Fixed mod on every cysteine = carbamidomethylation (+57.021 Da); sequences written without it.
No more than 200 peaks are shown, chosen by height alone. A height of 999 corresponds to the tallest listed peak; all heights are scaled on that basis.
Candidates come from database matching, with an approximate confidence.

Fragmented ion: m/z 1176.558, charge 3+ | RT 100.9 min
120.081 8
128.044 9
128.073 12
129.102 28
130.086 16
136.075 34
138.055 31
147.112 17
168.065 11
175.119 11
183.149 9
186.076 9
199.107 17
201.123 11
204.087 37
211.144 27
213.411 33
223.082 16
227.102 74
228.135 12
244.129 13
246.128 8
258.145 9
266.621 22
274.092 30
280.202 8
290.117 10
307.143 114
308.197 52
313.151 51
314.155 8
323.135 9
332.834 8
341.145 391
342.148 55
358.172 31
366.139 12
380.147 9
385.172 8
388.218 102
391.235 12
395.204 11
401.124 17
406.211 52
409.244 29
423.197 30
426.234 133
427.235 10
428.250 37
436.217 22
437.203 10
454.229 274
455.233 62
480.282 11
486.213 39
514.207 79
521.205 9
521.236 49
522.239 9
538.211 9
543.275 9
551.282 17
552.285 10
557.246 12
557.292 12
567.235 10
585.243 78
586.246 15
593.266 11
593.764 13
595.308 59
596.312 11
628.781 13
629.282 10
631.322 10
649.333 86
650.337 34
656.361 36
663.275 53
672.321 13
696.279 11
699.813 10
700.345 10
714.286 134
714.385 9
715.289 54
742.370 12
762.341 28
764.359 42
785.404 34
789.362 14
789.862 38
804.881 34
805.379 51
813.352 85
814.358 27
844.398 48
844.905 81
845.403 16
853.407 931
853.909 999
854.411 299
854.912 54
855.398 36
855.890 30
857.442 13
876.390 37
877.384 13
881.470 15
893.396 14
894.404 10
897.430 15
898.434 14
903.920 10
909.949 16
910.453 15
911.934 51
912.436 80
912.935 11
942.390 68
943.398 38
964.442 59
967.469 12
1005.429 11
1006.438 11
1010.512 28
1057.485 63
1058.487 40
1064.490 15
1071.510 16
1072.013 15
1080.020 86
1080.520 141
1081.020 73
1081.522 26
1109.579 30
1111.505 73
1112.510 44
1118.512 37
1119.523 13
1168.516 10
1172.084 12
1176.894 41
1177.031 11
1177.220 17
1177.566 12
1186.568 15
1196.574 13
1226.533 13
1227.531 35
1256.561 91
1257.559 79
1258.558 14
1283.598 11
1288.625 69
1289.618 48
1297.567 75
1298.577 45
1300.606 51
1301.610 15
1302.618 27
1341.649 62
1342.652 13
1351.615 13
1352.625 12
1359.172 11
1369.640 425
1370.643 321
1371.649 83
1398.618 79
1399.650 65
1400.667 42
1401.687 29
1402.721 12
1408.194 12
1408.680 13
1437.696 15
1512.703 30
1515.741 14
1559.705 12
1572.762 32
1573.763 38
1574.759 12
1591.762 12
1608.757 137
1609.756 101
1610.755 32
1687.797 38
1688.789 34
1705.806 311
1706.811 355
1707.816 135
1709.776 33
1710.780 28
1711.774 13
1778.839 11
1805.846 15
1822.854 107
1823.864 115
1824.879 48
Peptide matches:
1. SH(+15.99)CIAEVEKDAIPENLPPLTADFAEDKDVCK, fair
Measured neutral mass: 3526.652 Da
Peak identities:
120.081  imm F
129.102  y1-H2O
130.086  y1-NH3
147.112  y1
183.149  internal IP-CO
199.107  internal PE-CO
211.144  internal IP
223.082  b2-H2O
227.102  internal PE
228.135  internal NL
244.129  internal KD
258.145  internal EK
290.117  y2-NH3
307.143  y2
308.197  internal LPP
323.135  internal PEN-H2O
341.145  internal PEN
342.148  internal PEN M+1
401.124  b3
406.211  y3
409.244  internal PPLT
428.250  internal KDAI
454.229  internal IPEN
455.233  internal IPEN M+1
480.282  internal PPLTA
486.213  a4
514.207  b4
521.236  y4
522.239  y4 M+1
551.282  internal PENLP
552.285  internal PENLP M+1
557.246  a5
567.235  b5-H2O
585.243  b5
586.246  b5 M+1
593.266  b10²⁺
593.764  b10²⁺ M+1
595.308  internal PPLTAD
596.312  internal PPLTAD M+1
628.781  b11²⁺
629.282  b11²⁺ M+1
631.322  y5-H2O
649.333  y5
650.337  y5 M+1
696.279  b6-H2O
699.813  y12²⁺
714.286  b6
715.289  b6 M+1
764.359  y6
789.362  b14-H2O²⁺
789.862  b14-NH3²⁺
804.881  y14²⁺
805.379  y14²⁺ M+1
813.352  b7
814.358  b7 M+1
844.398  y15-H2O²⁺
844.905  y15-H2O²⁺ M+1
845.403  y15-H2O²⁺ M+2
853.407  y15²⁺
853.909  y15²⁺ M+1
854.411  y15²⁺ M+2
854.912  y15²⁺ M+3
855.398  b15²⁺
893.396  y7
894.404  y7 M+1
909.949  y16²⁺
910.453  y16²⁺ M+1
911.934  b16²⁺
912.436  b16²⁺ M+1
912.935  b16²⁺ M+2
942.390  b8
943.398  b8 M+1
964.442  y8
1071.510  y19-NH3²⁺
1072.013  y19-NH3²⁺ M+1
1080.020  y19²⁺
1080.520  y19²⁺ M+1
1081.020  y19²⁺ M+2
1081.522  y19²⁺ M+3
1111.505  y9
1112.510  y9 M+1
1172.084  y21²⁺
1226.533  y10
1256.561  b11
1257.559  b11 M+1
1258.558  b11 M+2
1297.567  y11
1298.577  y11 M+1
1341.649  a12
1342.652  a12 M+1
1369.640  b12
1370.643  b12 M+1
1371.649  b12 M+2
1398.618  y12
1608.757  y14
1609.756  y14 M+1
1610.755  y14 M+2
1687.797  y15-H2O
1688.789  y15-H2O M+1
1705.806  y15
1706.811  y15 M+1
1707.816  y15 M+2
1709.776  b15
1710.780  b15 M+1
1711.774  b15 M+2
1805.846  b16-NH3
1822.854  b16
1823.864  b16 M+1
1824.879  b16 M+2

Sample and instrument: Taxonomy: Homo sapiens. Sample details: strain: LX-2; material: hepatic stellate cells (live-cell labeling); comparison: 20 µM DP-PT probe versus 20 µM DP-PT probe plus 100 µM DP. Peptides were produced with trypsin as the protease. Acquired on Q Exactive with HCD.